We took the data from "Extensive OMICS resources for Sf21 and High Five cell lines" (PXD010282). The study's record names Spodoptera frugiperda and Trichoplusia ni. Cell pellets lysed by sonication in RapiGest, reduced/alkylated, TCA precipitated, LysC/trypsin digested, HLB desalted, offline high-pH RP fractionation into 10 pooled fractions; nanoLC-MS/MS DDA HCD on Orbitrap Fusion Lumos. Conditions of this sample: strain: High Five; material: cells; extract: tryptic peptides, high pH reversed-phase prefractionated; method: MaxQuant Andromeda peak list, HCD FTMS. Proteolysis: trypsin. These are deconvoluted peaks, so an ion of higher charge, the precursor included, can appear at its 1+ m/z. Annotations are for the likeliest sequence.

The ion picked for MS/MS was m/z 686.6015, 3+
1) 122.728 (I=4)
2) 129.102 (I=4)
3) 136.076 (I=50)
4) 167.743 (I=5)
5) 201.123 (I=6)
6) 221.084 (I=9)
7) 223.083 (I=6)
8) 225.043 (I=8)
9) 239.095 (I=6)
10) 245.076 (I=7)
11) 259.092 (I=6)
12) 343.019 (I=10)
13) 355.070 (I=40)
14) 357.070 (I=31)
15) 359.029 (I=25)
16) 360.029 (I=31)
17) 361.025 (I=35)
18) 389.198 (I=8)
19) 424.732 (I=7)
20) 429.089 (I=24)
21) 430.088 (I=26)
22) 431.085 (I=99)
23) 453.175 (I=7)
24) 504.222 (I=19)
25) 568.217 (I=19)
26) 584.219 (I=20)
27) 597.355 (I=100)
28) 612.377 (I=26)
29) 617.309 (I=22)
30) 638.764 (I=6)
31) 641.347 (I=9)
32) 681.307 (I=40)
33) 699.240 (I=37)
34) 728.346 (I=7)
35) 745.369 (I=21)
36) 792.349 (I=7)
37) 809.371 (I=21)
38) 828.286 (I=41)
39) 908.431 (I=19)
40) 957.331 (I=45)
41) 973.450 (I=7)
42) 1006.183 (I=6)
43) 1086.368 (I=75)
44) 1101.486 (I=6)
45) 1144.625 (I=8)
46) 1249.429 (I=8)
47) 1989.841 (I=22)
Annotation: 136.076 [imm. Y]; 389.198 [y3-CH4SO]; 453.175 [b4]; 504.222 [y4-CH4SO]; 568.217 [y4]; 584.219 [b5]; 617.309 [y5-CH4SO]; 681.307 [y5]; 699.240 [b6]; 745.369 [y6-CH4SO]; 792.349 [y6-NH3]; 809.371 [y6]; 828.286 [b7]; 908.431 [y7-CH4SO]; 957.331 [b8]; 1086.368 [b9]; 1101.486 [y8]; 1249.429 [b10]
Possible identities:
- HDEAMDEEEYQLDM[Oxidation]MR (confidence 55%)
- HDEAMDEEEYQLDMM[Oxidation]R (confidence 40%)
Same sequence; the site is what is uncertain.
Source protein: Eukaryotic translation initiation factor 3 subunit H (LOC113501042, A0A7E5WAY5); Position in protein: 70-85; Taxon: Trichoplusia ni